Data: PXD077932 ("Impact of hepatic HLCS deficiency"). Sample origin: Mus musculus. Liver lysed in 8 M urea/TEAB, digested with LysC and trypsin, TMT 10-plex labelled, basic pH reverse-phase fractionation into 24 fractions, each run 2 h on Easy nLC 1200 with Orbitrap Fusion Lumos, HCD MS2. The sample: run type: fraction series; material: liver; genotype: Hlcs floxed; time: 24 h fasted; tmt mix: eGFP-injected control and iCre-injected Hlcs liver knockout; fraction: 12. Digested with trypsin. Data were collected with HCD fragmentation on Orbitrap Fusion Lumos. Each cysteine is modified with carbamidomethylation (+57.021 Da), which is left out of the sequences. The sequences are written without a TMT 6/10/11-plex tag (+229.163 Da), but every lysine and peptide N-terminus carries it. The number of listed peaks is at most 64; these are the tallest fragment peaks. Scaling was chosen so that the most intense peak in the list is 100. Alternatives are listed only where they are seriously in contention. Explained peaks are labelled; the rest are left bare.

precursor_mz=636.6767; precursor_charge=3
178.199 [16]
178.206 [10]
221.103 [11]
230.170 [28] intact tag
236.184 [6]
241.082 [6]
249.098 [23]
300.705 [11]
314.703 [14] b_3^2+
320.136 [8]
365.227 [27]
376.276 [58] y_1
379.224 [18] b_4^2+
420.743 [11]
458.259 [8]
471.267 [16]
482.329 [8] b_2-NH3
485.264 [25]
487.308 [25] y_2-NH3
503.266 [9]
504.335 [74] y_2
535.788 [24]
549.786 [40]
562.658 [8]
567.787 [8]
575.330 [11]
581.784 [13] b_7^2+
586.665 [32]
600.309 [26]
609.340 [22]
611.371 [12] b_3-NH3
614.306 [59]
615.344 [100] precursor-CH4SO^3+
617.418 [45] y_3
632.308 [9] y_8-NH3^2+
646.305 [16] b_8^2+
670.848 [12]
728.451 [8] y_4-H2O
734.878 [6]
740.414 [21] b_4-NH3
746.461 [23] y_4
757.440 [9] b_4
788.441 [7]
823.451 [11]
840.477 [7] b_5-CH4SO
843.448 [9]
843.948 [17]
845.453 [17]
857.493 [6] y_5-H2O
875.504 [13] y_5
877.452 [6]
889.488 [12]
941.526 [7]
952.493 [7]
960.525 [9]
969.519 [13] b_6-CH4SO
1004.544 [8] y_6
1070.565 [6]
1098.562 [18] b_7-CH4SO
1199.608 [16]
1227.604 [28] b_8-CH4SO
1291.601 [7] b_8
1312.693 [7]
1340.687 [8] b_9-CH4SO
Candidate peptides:
1) RIEEM(ox)EEELQK	99%
PTMs: oxidation on M5
Molecular formula: C75[13C]8H140N18[15N]2O28S
Precursor error: +0.4 ppm
Matched intensity: 51%
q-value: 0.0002
From protein: Transport and Golgi organization protein 1 homolog (Mia3, Q8BI84)
Position in protein: 1599-1609